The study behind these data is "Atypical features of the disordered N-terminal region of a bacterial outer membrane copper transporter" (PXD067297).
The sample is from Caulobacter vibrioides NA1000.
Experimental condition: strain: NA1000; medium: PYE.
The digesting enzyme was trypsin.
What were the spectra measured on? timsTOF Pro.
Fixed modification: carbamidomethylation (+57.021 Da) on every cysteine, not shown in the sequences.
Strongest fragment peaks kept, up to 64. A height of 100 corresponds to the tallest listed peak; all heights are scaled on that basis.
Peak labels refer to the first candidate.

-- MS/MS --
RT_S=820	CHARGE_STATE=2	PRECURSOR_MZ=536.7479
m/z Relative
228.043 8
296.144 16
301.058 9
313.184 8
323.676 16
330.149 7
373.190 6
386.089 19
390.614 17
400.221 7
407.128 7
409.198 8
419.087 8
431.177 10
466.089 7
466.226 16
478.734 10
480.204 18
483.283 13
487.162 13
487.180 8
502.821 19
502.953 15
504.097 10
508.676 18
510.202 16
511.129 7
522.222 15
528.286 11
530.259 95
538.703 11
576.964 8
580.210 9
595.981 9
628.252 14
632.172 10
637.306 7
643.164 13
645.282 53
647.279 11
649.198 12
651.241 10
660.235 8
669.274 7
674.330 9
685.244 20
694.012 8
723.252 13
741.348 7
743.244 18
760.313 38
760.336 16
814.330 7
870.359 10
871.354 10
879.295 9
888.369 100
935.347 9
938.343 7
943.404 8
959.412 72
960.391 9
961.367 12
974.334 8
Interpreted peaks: 530.259 [y5] | 645.282 [y6 +D] | 760.313 [y7 +D] | 888.369 [y9 +GA] | 959.412 [y10 +A] | 480.204 [y10++] | 313.184 [b4] | 628.252 [y6-NH3] | 814.330 [y8-NH3] | 870.359 [y9-H2O] | 871.354 [y9-NH3]
What it could be:
- IAGADDPDNGK (secure, 99%)
Elemental formula: C43H69N13O19
Monoisotopic mass: 1071.4833 Da
Precursor mass error: -1.9 ppm
Bonds covered: 5 of 10
Source protein: Carbamoyl phosphate synthase large chain (carB, Q9A4D6)
Residues: 414-424
Species: Caulobacter vibrioides
Observed mass: 1071.481 Da
Termini: one end was not made by the enzyme
Residues whose order the peaks leave open: G3-A4, P7-K11